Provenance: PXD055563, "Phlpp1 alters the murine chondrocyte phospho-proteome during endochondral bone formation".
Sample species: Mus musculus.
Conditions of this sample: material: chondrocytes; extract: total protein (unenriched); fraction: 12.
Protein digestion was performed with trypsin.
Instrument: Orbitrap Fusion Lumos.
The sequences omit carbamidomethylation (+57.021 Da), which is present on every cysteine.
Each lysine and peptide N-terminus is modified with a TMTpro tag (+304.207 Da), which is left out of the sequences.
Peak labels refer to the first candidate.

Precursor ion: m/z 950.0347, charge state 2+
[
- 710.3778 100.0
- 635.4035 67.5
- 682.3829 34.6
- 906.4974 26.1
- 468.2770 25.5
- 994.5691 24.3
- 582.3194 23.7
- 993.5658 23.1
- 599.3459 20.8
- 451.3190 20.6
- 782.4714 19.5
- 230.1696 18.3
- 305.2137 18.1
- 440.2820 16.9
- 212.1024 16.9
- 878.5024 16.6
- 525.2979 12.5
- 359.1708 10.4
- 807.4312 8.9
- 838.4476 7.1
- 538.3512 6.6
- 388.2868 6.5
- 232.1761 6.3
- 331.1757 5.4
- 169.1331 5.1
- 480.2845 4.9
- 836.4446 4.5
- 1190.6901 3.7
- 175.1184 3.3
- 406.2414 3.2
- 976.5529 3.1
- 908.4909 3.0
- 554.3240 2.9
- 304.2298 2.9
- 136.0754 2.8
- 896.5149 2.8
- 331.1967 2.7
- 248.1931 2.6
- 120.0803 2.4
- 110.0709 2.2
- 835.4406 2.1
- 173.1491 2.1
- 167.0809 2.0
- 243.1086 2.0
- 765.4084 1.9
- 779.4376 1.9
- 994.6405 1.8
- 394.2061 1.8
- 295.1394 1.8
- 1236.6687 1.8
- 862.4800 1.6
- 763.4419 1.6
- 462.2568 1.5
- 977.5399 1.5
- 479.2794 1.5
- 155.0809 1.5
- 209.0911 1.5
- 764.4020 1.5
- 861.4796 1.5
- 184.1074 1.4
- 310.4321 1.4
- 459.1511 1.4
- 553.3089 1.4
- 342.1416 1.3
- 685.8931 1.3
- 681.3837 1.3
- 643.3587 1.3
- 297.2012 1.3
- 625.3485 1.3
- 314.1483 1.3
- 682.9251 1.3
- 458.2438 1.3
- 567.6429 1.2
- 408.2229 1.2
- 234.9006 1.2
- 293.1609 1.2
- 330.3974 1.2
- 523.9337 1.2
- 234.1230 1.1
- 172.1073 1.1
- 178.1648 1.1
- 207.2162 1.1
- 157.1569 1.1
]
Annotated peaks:
451.32: y1 +K
538.35: y2 +S
635.40: y3 +P
782.47: y4 +F
896.51: y5 +N
993.57: y6 +P
468.28: b1 +Y
525.30: b2 +G
582.32: b3 +G
710.38: b4 +Q
807.43: b5 +P
906.50: b6 +V
878.50: y5-H2O
440.28: a1
554.32: a3
682.38: a4
779.44: a5
184.11: int(PN-CO)
212.10: int(PN)
243.11: int(GGQ)
359.17: int(PNF)
408.22: int(PVPN)
120.08: F immonium
136.08: Y immonium
305.21: intact tag
994.57: y6 13C
Best hit: YGGQPVPNFPSK
Assignment confidence: 0.99
PTMs: only the fixed ones
Elemental formula: C76[13C]14H137N17[15N]4O23
Calculated mass: 1898.0547 Da
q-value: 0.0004
Organism: Mus musculus
Order taken from the database: none